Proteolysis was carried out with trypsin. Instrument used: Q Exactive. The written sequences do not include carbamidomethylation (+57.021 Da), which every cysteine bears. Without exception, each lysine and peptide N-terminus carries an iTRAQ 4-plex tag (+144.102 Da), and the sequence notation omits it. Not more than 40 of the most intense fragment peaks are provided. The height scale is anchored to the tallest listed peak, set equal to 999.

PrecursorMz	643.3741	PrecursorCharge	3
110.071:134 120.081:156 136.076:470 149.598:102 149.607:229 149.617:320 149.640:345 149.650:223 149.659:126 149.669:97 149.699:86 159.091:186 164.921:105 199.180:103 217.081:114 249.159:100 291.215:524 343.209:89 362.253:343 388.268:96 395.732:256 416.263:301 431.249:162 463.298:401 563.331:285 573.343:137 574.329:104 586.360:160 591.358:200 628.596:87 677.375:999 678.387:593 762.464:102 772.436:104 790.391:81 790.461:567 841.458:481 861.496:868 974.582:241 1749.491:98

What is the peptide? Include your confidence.
SALFNLALLYSQTAK (confidence 99%)

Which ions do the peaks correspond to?
m/z 291.215: y1
m/z 362.253: y2
m/z 463.298: y3
m/z 591.358: y4
m/z 678.387: y5
m/z 841.458: y6
m/z 416.263: b3
m/z 563.331: b4
m/z 677.375: b5
m/z 790.461: b6
m/z 861.496: b7
m/z 974.582: b8
m/z 573.343: y4-H2O
m/z 574.329: y4-NH3
m/z 388.268: a3
m/z 762.464: a6
m/z 120.081: imm. F
m/z 136.076: imm. Y

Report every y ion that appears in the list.
y1, y2, y3, y4, y5 and y6.